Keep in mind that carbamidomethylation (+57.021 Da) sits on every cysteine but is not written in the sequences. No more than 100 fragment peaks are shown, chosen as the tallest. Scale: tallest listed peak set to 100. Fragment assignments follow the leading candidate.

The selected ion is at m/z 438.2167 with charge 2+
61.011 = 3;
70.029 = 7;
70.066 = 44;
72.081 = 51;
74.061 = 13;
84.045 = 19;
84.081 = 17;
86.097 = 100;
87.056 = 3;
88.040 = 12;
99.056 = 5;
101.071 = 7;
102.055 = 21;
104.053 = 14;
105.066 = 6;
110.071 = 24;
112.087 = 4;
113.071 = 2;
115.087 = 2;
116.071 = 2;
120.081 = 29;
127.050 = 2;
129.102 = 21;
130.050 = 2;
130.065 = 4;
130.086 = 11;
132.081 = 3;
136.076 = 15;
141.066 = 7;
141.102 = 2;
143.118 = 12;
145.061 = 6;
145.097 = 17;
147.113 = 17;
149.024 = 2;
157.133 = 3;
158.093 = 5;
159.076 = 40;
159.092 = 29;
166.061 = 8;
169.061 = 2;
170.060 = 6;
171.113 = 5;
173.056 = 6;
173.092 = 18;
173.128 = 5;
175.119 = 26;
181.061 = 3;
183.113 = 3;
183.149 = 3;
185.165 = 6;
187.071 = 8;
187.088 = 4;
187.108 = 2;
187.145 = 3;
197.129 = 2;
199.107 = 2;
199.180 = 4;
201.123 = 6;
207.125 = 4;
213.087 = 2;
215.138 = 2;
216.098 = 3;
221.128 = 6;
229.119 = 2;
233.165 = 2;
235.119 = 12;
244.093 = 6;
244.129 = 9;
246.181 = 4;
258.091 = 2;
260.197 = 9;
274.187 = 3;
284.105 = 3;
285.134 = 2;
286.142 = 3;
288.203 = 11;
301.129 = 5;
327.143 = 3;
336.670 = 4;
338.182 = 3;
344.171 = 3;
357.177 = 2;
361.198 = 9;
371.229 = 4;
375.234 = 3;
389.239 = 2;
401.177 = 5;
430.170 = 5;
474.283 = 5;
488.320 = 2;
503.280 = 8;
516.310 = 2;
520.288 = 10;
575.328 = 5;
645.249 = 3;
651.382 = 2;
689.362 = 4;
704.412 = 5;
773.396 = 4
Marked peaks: 147.113 = y1; 260.197 = y2; 389.239 = y3; 503.280 = y4; 689.362 = y5; 187.071 = b2; 129.102 = y1-H2O; 130.086 = y1-NH3; 371.229 = y3-H2O; 336.670 = y5-NH3^2+; 169.061 = b2-H2O; 88.040 = a1; 159.076 = a2; 357.177 = int. NEL; 430.170 = int. WNE; 84.045 = imm(E-H2O); 84.081 = imm(K-NH3); 86.097 = imm(L/I); 87.056 = imm(N); 102.055 = imm(E); 159.092 = imm(W)
Best match: DAWNELK
Probability correct: 0.60
Other contenders: EGWENLK (0.10); another sequence or form (0.30)
The fragments do not clearly separate these candidates.
Precursor neutral mass: 874.419 Da

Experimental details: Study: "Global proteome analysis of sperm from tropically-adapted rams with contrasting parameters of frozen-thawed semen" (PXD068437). The sample originates from Ovis aries. Experimental condition: strain: hair sheep. Protease used: trypsin. The mass spectrometer was Q Exactive Plus.